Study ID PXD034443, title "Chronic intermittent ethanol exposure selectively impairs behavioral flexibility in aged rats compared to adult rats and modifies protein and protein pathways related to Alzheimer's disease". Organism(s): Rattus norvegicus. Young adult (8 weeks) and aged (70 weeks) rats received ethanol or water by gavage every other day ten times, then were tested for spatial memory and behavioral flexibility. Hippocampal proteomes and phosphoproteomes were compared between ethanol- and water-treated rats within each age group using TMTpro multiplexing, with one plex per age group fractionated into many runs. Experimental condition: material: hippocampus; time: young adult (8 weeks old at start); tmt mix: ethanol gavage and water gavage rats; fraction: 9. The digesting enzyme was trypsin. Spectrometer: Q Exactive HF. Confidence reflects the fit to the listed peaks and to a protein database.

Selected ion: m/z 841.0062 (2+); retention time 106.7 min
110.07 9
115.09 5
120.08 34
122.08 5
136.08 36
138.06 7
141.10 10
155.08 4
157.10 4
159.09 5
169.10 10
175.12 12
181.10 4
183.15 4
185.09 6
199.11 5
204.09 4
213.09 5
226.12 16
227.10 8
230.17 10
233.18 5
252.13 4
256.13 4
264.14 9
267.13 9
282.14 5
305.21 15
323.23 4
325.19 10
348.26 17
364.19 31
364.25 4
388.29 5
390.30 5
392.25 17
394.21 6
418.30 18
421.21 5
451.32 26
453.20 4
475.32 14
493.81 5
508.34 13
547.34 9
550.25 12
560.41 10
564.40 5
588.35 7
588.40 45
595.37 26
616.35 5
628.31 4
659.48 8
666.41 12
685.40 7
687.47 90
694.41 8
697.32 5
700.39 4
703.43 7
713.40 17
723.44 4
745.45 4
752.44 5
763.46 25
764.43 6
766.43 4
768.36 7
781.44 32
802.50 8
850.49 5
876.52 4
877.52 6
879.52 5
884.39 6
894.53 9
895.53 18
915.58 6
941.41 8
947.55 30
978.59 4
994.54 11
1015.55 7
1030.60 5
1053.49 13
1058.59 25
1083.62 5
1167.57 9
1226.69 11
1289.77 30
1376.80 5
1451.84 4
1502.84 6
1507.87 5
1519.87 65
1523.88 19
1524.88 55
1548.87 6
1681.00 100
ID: (+304.21)-SPTLVIAYLMLR - 0.90
PTMs: a TMTpro tag on the N-terminus; Monoisotopic mass: 1679.9969 Da; Error: +0.6 ppm; Neutral mass: 1679.998 Da; Stretches of unproven order: P2-L4, A7-L11
Peak labels: Imm-Y = 136.08; y_1 = 175.12; whole tag = 305.21; a_1 = 364.25; b_1 = 392.25; y_10-NH3^2+ = 588.35; b_4 = 703.43; y_6 = 766.43; b_5 = 802.50; y_7 = 879.52; b_6 = 915.58; y_8 = 978.59; y_11 = 1289.77; prec = 1681.00